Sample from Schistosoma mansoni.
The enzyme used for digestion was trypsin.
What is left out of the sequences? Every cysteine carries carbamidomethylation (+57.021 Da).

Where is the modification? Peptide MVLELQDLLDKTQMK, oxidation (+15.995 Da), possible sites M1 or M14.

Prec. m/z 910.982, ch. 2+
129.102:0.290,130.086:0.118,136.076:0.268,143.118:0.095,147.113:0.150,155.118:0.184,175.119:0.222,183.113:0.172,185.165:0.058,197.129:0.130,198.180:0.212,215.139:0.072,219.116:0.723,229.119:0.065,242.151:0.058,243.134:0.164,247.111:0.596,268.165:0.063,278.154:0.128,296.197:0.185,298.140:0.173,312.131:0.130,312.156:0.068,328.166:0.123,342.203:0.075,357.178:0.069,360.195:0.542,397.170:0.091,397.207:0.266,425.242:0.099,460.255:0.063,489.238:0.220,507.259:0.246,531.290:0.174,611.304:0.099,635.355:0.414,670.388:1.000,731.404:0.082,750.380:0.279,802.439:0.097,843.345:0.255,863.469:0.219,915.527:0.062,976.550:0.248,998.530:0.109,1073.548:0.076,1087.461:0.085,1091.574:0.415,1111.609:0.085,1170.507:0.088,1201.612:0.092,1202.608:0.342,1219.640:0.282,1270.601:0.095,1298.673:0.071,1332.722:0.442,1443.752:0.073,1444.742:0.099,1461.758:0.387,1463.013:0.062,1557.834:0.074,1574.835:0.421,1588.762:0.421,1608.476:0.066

Assigned site M1: M[Oxidation]VLELQDLLDKTQMK. M1 fits b2 at 247.111, b3 at 360.195 and y11 at 1332.722; the alternative, M14, fails to.

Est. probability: 0.99
Ion assignments: 129.10 y1-H2O, 130.09 y1-NH3, 147.11 y1, 183.11 b2-CH4SO, 215.14 int(LE-CO), 219.12 a2, 229.12 int(DL), 242.15 int(LQ), 243.13 int(LE), 247.11 b2, 278.15 y2, 296.20 b3-CH4SO, 342.20 int(VLE), 357.18 int(LQD), 360.20 b3, 425.24 b4-CH4SO, 489.24 b4, 507.26 y4, 635.36 y5, 750.38 y6, 863.47 y7, 976.55 y8, 1091.57 y9, 1202.61 y10-NH3, 1219.64 y10, 1332.72 y11, 1443.75 y12-H2O, 1444.74 y12-NH3, 1461.76 y12, 1557.83 y13-NH3, 1574.84 y13
Further peaks fit a co-eluting peptide: VSTVYNEGASQPVETGVVLASLPTTGR (3+, m/z 911.48): 175.12 y1, 531.29 y5, 731.40 y7, 802.44 y8, 915.53 y9